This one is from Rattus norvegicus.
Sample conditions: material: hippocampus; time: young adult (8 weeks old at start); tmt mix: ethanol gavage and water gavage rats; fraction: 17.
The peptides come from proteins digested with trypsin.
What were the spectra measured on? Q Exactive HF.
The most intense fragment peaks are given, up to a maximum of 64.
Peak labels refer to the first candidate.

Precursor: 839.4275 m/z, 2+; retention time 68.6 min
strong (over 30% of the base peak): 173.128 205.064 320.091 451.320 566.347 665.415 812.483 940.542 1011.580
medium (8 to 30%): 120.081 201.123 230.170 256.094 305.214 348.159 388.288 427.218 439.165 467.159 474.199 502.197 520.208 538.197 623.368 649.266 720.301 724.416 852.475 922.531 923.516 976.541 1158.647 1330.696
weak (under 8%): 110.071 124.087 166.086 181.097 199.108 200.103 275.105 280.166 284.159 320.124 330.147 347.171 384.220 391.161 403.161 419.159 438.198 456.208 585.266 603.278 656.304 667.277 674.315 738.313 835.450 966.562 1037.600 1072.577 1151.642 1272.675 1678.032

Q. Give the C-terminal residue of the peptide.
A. Lysine, i.e. K.

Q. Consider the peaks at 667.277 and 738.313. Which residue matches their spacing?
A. The residue matching the gap of 71.036 is alanine (A), residue mass 71.037.

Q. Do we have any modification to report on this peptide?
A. Affirmative: oxidation on M3 and a TMTpro tag on K12.

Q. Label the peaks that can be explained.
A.
y(1)	451.320
y(2)	566.347
y(3)	665.415
y(4)	812.483
y(5)	940.542
y(6)	1011.580
y(7)	1158.647
y(9)	1330.696
b(2)	201.123
b(3)	348.159
b(5)	520.208
b(6)	667.277
b(7)	738.313
y(5)-H2O	922.531
y(5)-NH3	923.516
b(3)-CH4SO	284.159
b(3)-H2O	330.147
b(5)-CH4SO	456.208
b(5)-H2O	502.197
b(6)-CH4SO	603.278
b(6)-H2O	649.266
b(7)-CH4SO	674.315
b(7)-H2O	720.301
a(2)	173.128
int AQ	200.103
int M[+15.9949]G	205.064
int M[+15.9949]GD	320.091
int GDF	320.124
int FAQ	347.171
int GDFA	391.161
int VM[+15.9949]GD	419.159
int M[+15.9949]GDF	467.159
imm(F)	120.081
tag ion	305.214

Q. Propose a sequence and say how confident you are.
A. TVM[+15.9949]GDFAQFVDK[+304.2071] (prob. 0.99)

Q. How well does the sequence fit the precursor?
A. By calculation the m/z is 839.4275, which means an error of 0.0 ppm.